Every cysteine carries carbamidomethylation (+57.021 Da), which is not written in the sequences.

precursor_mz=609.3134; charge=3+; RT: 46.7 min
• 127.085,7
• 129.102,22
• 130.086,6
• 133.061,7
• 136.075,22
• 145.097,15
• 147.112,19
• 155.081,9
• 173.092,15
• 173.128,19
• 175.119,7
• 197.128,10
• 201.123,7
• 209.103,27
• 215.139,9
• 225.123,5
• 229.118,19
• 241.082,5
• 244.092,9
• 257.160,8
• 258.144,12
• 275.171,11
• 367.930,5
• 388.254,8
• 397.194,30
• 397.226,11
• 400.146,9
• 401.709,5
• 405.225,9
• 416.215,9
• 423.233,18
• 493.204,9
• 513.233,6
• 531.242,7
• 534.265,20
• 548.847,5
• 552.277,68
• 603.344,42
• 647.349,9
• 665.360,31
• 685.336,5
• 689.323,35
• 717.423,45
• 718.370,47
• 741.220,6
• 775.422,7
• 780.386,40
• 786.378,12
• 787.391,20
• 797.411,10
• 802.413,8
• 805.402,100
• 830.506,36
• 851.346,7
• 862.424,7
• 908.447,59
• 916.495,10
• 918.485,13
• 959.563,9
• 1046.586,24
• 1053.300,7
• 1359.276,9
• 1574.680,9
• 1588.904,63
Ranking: {"HATIELDQLSN[Deamidated]GSAIQK": "confident, 99%"}
Chemical formula: C77H128N22O29 | Theoretical neutral mass: 1824.9218 Da | Mass error: -1.9 ppm | Matched intensity: 61% | Cleavages seen: 12 of 16 | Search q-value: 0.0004 | Observed mass: 1824.918 Da
Ions assigned:
y1-H2O: 129.102
y1-NH3: 130.086
internal-AT-CO: 145.097
y1: 147.112
internal-AT-H2O: 155.081
internal-AT: 173.092
internal-LS-CO: 173.128
internal-TI-H2O: 197.128
internal-LS: 201.123
b2: 209.103
internal-TI: 215.139
internal-LD: 229.118
internal-DQ: 244.092
y2-H2O: 257.160
y2-NH3: 258.144
y2: 275.171
y3: 388.254
b4-H2O: 405.225
b4: 423.233
b5-H2O: 534.265
b5: 552.277
y6: 603.344
b6-H2O: 647.349
b6: 665.360
y7: 718.370
b7: 780.386
y8-H2O: 787.391
y8: 805.402
b8: 908.447
y9: 918.485

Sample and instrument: This one is from Schistosoma mansoni. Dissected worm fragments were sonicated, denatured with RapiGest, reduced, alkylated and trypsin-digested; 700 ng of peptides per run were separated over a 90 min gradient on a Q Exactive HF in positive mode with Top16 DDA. Conditions of this sample: material: esophageal fragment of adult worm; time: adult, 45 days after mouse infection. Proteins were digested with trypsin. Analysis was carried out on Q Exactive HF.